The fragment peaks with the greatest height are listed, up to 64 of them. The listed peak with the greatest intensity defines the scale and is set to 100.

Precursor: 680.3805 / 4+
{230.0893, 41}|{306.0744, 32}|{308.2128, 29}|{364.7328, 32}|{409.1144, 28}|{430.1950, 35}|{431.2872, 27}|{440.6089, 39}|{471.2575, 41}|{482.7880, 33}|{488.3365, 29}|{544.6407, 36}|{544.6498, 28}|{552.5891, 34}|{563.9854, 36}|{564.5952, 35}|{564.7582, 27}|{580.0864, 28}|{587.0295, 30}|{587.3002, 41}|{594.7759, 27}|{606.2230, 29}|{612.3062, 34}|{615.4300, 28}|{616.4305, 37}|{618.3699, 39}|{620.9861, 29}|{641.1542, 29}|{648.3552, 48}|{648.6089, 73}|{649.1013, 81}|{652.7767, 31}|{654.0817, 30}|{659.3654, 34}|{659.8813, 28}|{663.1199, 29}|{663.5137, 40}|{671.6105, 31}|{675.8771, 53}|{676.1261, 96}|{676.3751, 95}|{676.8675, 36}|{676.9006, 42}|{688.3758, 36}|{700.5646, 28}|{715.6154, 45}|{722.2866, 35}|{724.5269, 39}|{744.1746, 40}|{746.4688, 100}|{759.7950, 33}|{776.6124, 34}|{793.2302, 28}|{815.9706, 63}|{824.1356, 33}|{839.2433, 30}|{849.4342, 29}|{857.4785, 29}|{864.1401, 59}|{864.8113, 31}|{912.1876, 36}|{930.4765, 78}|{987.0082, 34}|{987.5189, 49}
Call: [+42.0106]-SGKDRIEIFPSRMAQTIMKARLK (confidence 90%)
PTMs: acetylation on the N-terminus | Elemental formula: C118H204N36O33S2 | Precursor error: +3.5 ppm | Backbone bonds with an ion: 6 of 22 | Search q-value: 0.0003 | Species: Mus musculus | Order not shown by the fragments: S1-D4, R5-I8, P10-T16, K19-K23
Fragment annotation:
- y5^2, 308.21
- b4, 430.20
- b8^2, 471.26
- y5, 615.43
- precursor-18^4, 675.88
- precursor-17^4, 676.13
- precursor-17^4 M+1, 676.38
- y6, 746.47
- y14^2, 815.97
- b16^2, 930.48
- b17^2, 987.01

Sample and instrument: The biological material was derived from Mus musculus. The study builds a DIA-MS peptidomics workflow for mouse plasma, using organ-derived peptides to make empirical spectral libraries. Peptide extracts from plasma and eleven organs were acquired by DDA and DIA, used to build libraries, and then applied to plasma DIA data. The sample: material: kidney; extract: endogenous peptide extract. Enzyme field: none; sample not digested. Note that the instrument was timsTOF HT.